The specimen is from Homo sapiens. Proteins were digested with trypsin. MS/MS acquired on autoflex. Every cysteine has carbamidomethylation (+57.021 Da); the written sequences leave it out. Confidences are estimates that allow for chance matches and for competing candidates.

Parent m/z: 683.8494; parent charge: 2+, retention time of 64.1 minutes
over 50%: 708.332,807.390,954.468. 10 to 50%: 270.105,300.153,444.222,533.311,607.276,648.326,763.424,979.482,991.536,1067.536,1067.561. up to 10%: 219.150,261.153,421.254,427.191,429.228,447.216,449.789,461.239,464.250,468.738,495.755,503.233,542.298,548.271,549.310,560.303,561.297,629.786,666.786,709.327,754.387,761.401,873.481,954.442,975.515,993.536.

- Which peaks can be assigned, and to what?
  y4+: 444.222
y5+: 607.276
y6+: 708.332
y7+: 807.390
y8+: 954.468
y9+: 1067.561
b3+: 300.153
b5+: 560.303
y4-NH3+: 427.191
y8-H2O++: 468.738
b5-H2O+: 542.298
int(VTYP): 461.239

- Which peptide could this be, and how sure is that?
  EGILFVTYPDGR
Probability correct: 99%
Other possibilities: n/a

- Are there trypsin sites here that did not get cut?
  The peptide contains none.

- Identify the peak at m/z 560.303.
  m/z 560.303 is identified as b5+, representing the first 5 residues (EGILF), charge 1+.

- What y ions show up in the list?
  y4, y5, y6, y7, y8 and y9.

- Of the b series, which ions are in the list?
  b3 and b5.